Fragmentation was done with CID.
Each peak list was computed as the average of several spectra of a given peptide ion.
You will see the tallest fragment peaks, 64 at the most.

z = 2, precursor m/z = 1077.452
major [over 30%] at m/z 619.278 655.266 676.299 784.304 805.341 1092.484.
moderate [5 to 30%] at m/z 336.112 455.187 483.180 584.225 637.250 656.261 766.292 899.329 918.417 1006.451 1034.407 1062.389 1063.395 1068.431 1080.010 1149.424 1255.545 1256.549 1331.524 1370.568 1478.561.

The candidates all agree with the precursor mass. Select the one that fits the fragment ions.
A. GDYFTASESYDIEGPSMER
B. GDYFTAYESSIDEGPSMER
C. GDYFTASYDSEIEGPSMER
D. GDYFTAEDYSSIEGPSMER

Choice D (GDYFTAEDYSSIEGPSMER).

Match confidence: 99%
Peak identities:
b3: 336.112
a4: 455.187
b4: 483.180
b5: 584.225
y5: 619.278
b6-H2O: 637.250
b6: 655.266
b6 M+1: 656.261
y6: 676.299
b7-H2O: 766.292
b7: 784.304
y7: 805.341
b8: 899.329
y8: 918.417
a9: 1034.407
b9: 1062.389
b9 M+1: 1063.395
prec-H2O^2+: 1068.431
y10: 1092.484
b10: 1149.424
y11: 1255.545
y11 M+1: 1256.549
b12-H2O: 1331.524
y12: 1370.568